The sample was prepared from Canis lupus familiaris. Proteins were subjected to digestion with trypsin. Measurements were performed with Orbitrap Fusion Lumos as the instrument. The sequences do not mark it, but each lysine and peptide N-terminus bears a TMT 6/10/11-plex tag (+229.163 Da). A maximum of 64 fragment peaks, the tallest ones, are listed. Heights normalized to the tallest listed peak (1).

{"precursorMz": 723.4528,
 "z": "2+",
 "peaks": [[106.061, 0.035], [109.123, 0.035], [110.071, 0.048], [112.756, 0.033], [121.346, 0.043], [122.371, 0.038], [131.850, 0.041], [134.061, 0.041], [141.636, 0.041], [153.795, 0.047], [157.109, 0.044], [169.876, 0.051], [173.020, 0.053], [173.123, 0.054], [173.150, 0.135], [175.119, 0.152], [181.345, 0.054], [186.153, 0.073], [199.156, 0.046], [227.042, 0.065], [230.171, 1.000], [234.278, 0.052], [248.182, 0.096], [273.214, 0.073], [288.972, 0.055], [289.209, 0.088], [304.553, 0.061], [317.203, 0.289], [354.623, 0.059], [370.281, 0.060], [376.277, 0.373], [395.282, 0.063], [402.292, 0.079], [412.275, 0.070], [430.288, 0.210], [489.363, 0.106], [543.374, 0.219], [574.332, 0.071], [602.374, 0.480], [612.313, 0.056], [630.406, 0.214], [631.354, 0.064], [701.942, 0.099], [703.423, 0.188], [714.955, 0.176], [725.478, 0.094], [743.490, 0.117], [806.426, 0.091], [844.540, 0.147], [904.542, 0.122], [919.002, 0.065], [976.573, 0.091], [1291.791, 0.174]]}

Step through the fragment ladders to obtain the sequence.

For the precursor at m/z 723.4528 in charge state 2+, the neutral mass is 1444.891 Da.

y series (read from the C-terminus; start 19.018, water plus a proton):
y1 376.277: +357.259 = K(+229.16)
y3 602.374: +226.097 = perhaps E + P (order unknown)
y4 703.423: +101.049 = T
Going from the last y ion to the whole peptide (MH+): 742.48 = an unassigned stretch

b ions, from the N-terminus, starting at a proton (1.007):
b1 317.203: +316.196 = S with the terminal +229.16
b2 430.288: +113.085 = L/I
b3 543.374: +113.086 = L/I
b4 630.406: +87.032 = S
b5 743.490: +113.084 = L/I
b6 844.540: +101.050 = T
Beyond the last b ion, up to the whole peptide (MH+, less water): 583.35 = an unassigned stretch

So far the sequence reads SLLSLT<gap 226.097>K, with masses in place of the unread parts. Leu and Ile weigh the same, so both are written L.

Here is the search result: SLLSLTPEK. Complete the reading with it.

Gap 226.097 -> PE (226.095)
Whole peptide: calculated 1444.891 Da, measured 1444.891.

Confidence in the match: 99%
Interpreted peaks: 376.277: y1 | 602.374: y3 | 703.423: y4 | 317.203: b1 | 430.288: b2 | 543.374: b3 | 630.406: b4 | 743.490: b5 | 844.540: b6 | 412.275: b2-H2O | 725.478: b5-H2O | 289.209: a1 | 402.292: a2 | 230.171: intact tag